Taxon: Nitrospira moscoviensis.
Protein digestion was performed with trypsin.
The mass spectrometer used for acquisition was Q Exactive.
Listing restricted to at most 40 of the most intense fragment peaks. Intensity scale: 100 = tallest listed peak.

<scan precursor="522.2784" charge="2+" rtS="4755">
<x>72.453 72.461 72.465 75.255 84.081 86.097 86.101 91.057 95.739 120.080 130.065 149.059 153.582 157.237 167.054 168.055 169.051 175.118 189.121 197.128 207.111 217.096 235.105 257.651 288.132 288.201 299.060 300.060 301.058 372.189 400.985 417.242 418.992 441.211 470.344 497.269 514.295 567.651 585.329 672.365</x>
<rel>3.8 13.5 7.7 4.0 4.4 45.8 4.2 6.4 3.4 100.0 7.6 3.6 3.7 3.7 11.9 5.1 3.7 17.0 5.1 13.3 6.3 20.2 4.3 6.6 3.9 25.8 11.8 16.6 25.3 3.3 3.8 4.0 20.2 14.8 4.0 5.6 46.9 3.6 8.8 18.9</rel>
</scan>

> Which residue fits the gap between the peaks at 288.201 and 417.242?
Delta = 129.041; match: glutamate (E) (residue mass 129.043).

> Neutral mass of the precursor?
1042.542 Da, which is the difference m/z − 1.00728 multiplied by 2.

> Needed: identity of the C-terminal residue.
That is arginine (R).

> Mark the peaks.
175.118 = y1 +R; 288.201 = y2 +L; 417.242 = y3 +E; 514.295 = y4 +P; 257.651 = y4++; 585.329 = y5 +A; 672.365 = y6 +S; 372.189 = b3 +(-17.03)-QIF; 497.269 = y4-NH3; 207.111 = b2-H2O; 441.211 = b4-H2O; 197.128 = a2; 217.096 = int FS-H2O; 235.105 = int FS; 86.097 = imm L/I; 120.080 = imm F

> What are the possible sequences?
* (-17.03)-QIFSAPELR 99%

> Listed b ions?
b3.

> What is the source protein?
2-oxoadipate dioxygenase/decarboxylase (NITMOv2_4410, A0A0K2GIL1), residues 155 to 163.